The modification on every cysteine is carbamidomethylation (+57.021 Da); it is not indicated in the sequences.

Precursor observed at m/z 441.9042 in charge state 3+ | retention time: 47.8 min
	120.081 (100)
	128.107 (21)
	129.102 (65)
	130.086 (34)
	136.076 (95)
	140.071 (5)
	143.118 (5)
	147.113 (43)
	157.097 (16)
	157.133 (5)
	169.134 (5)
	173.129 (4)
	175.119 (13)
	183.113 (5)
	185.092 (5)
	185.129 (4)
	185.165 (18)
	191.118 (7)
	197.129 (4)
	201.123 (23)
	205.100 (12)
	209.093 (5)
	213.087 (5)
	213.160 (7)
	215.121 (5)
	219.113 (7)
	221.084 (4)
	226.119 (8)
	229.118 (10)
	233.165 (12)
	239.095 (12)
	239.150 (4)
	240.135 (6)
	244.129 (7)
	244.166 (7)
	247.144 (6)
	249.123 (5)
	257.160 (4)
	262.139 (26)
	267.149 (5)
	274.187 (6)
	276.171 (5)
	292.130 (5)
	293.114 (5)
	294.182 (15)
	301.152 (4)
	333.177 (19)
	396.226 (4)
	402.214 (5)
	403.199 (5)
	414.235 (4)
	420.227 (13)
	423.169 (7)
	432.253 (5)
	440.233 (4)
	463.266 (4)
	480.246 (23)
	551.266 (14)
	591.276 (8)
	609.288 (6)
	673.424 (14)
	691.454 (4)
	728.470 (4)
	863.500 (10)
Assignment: VETMGDKGVIFK
Match confidence: 90%
Modifications: none; Formula: C59H98N14O18S; Calculated mass: 1322.6904 Da; Share of listed intensity explained: 38%; Bond coverage: 5 of 11; Observed mass: 1322.691 Da
Labelled peaks:
  120.081 F immonium
  129.102 y1-H2O
  130.086 y1-NH3
  147.113 y1
  201.123 a2
  229.118 b2
  276.171 y2-H2O
  294.182 y2
  301.152 int(GDK)
  432.253 y8++
  691.454 y6
  863.500 y8

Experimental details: Digest: trypsin. Acquisition details: instrument Q Exactive, fragmentation HCD.